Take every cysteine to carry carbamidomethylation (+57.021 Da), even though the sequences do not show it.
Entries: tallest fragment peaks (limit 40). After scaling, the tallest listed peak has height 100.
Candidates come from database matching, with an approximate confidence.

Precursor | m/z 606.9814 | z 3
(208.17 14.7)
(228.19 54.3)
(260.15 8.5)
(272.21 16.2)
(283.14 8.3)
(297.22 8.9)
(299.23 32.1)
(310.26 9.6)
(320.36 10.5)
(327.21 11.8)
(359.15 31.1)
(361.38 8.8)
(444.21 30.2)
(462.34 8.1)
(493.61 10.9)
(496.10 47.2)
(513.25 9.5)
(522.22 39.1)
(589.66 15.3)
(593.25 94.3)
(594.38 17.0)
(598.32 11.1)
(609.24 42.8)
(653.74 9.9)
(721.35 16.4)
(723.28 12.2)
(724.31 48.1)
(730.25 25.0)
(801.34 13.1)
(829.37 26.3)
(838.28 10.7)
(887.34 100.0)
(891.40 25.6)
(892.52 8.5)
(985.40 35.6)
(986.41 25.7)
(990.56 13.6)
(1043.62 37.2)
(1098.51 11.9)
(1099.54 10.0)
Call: QPAS(-h2o)FCGVVGLKPTYGR
How sure: 80%
Ion assignments: {"y5": 593.25, "y6": 721.35, "y6^2": 361.38, "y8": 891.40, "y9": 990.56, "b5": 513.25, "b7": 730.25, "b8": 829.37, "b10": 985.40, "b10^2": 493.61, "b11": 1098.51, "y5^2 or b3": 297.22, "y4 or y9^2": 496.10, "y5 M+1": 594.38, "y8 M+1": 892.52, "b10 M+1": 986.41, "b11 M+1": 1099.54}

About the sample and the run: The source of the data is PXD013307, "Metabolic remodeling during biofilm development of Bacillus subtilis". The sample was obtained from Bacillus subtilis subsp. subtilis NCIB 3610 = ATCC 6051 = DSM 10. The sample: strain: NCIB 3610; material: pellicle biofilm cells; time: 32 h. enzyme=trypsin. These are HCD spectra. The fragment scans are low resolution (about ±0.5 m/z).